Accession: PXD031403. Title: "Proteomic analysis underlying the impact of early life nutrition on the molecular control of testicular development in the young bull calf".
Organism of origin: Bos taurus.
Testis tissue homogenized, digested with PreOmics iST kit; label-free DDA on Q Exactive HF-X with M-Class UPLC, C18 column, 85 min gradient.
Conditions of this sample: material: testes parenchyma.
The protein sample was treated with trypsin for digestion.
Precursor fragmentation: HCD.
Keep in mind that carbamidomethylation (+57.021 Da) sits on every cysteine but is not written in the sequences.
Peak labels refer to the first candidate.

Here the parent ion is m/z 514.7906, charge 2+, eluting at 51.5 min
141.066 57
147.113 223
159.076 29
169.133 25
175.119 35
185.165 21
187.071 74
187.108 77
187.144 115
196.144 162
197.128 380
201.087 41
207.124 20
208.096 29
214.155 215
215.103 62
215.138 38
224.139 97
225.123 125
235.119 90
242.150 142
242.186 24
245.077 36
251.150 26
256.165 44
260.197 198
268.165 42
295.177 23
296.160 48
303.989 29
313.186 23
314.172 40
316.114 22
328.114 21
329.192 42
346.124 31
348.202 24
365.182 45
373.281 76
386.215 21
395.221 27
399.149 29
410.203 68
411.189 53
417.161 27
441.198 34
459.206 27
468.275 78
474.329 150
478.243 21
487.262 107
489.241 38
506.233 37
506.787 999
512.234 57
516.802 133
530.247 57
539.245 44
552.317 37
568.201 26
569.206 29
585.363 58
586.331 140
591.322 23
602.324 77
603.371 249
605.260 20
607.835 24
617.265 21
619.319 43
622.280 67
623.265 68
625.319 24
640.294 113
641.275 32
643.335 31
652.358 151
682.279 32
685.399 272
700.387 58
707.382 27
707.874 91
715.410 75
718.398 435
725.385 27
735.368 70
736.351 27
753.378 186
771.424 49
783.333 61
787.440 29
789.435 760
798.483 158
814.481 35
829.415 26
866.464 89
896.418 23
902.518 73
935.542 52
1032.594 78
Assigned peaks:
* 175.119 = y1
* 489.241 = y4
* 602.324 = y5
* 715.410 = y6
* 814.481 = y7
* 215.103 = b2
* 314.172 = b3
* 296.160 = b3-18
* 187.108 = a2
Possible identities:
- DVVLLEQGR (90%)
Molecular formula: C44H77N13O15 | Mass error: +0.4 ppm | Explained intensity: 6% | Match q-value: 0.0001 | Order not fixed by the main ion series: D1-V2, E6-G8
Looks chimeric with: LQAEAPHIVVGTPGR (3+), giving b2 242.150, b3 313.186, y3 329.192, y5 487.262, y6 586.331, y7 685.399, y8 798.483, y9 935.542, y10 1032.594